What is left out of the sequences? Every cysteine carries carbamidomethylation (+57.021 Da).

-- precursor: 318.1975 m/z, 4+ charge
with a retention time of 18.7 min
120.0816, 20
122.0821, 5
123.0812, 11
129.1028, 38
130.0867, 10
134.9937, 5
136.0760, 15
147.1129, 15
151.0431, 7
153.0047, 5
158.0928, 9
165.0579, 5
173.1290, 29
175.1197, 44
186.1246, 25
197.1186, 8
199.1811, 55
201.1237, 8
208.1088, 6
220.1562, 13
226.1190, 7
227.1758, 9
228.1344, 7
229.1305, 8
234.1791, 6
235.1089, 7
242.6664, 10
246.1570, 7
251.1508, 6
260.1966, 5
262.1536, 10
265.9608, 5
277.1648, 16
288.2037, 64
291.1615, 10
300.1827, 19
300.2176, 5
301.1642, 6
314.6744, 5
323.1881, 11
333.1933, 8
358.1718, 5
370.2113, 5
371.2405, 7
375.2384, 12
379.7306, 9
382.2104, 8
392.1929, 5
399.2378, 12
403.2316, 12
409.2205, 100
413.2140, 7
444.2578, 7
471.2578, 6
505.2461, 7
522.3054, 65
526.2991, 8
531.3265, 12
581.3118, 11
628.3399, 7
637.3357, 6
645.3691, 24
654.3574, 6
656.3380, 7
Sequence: GKNVLINKDIR, 0.99
Theoretical neutral mass: 1268.7565 Da | Cleavages seen: 8 of 10 | Source protein: Calreticulin (CALR, P27797) | Residues: 152-162 | Measured neutral mass: 1268.761 Da | Residues whose order the peaks leave open: G1-K2, N3-V4
Explained peaks:
158.09: y1-17
175.12: y1
186.12: b2
288.20: y2
314.67: y5-17^2+
323.19: y5^2+
358.17: int(NKD)
371.24: a4
379.73: y6^2+
382.21: b4-17
399.24: b4
403.23: y3
471.26: int(INKD)
531.33: y4
628.34: y5-17
645.37: y5

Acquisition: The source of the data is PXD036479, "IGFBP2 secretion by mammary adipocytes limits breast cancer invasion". Taxon: Homo sapiens. Sample details: material: conditioned medium; extract: GFP-trap immunoprecipitation after DTBP cross-linking. Proteins were digested with trypsin. Instrument used: Q Exactive HF. Fragmentation used: HCD.